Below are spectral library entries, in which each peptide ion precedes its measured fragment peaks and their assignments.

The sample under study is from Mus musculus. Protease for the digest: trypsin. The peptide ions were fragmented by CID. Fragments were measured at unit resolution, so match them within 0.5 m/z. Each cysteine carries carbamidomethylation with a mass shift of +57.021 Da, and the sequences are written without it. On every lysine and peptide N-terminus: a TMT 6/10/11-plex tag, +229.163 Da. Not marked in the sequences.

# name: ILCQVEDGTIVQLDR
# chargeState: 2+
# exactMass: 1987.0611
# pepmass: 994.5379
ProductMz   Abund % assignment
   343.17       1.6
   376.14       2.8
   456.21       1.3
   475.20       1.7
   630.16       2.1        y5
   744.15       2.3        b4
   843.26       2.9        b5
   901.30      15.6        y8
   902.37       2.0    y8 13C
   912.80       1.6
   927.15       2.0
   953.41       2.6
   955.51       3.4    b6-NH3
   956.81       1.5
   965.26       1.3
   968.12      13.0
   970.02       1.6
   972.21       2.7        b6
   973.31     100.0
   975.34       2.2
   976.93       2.0
   985.50       7.0 precursor-H2O++
  1016.30       2.8        y9
  1030.20       3.1
  1041.62       1.3
  1058.77       1.7
  1087.43      17.7        b7
  1124.37       5.7
  1145.45       4.4       y10
  1148.88       4.7
  1149.49       1.8
  1150.31       1.3
  1174.60       1.3
  1185.11       1.8
  1372.63       1.8
  1457.50       1.7       b11
  1532.48       1.7
  1645.52       3.8       y14
  1813.54       4.4       b14
  1830.55       1.3
Match probability: 0.99